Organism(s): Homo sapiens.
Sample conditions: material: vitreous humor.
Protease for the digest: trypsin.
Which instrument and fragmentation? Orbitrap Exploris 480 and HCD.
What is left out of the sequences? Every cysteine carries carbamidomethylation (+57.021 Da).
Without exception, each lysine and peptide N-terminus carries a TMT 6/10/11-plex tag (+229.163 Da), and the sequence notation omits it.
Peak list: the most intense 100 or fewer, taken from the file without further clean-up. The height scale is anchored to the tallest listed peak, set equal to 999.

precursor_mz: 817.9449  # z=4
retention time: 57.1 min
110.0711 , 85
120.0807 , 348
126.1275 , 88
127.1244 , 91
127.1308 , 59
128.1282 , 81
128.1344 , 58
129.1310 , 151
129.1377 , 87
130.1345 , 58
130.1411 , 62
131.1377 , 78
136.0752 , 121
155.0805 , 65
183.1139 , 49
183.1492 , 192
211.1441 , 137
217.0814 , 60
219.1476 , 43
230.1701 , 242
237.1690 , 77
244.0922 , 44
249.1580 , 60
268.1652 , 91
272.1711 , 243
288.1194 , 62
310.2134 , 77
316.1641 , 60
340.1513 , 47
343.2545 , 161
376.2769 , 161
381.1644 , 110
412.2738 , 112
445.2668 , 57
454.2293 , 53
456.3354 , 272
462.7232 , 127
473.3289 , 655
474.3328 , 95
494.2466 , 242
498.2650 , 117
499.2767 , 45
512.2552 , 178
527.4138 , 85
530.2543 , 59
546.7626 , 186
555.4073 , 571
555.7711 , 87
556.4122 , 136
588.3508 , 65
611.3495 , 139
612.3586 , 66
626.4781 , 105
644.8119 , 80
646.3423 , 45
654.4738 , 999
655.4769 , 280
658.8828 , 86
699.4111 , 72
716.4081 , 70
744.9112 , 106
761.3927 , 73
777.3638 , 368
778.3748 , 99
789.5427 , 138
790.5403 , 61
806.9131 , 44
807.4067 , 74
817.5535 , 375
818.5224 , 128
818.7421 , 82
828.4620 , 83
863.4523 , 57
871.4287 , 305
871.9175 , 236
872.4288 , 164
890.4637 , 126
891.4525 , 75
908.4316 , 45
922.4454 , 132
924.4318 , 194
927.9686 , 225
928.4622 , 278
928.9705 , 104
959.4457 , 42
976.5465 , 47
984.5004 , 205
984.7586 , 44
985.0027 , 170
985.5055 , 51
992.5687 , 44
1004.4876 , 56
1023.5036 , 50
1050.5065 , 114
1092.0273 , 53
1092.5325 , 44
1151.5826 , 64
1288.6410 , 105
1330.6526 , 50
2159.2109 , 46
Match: VVSMDENFHPLNELIPLVYIQDPK [secure, 99%]
Calculated monoisotopic mass: 3267.7619 Da; Precursor mass error: -3.5 ppm; Share of listed intensity explained: 37%; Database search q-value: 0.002
Assigned peaks: 473.3289 y2; 120.0807 Imm-F; 871.4287 b13^2; 928.4622 b14^2 M+1; 230.1701 intact tag; 927.9686 b14^2; 984.5004 b15^2; 985.0027 b15^2 M+1; 376.2769 y1; 129.1310 reporter ion; 890.4637 b6; 136.0752 Imm-Y; 1288.6410 b9; 928.9705 b14^2 M+2; 474.3328 y2 M+1; 127.1244 reporter ion; 126.1275 reporter ion; 129.1377 reporter ion; 110.0711 Imm-H; 128.1282 reporter ion; 644.8119 b9^2; 131.1377 reporter ion; 310.2134 int(PLV); 237.1690 y2^2; 761.3927 b5; 699.4111 y10-NH3^2; 716.4081 y4; 588.3508 y3; 1151.5826 b8; 130.1411 reporter ion; 127.1308 reporter ion; 128.1344 reporter ion; 130.1345 reporter ion; 1004.4876 b7; 454.2293 int(PLNE); 985.5055 b15^2 M+2; 806.9131 b12^2; 992.5687 y6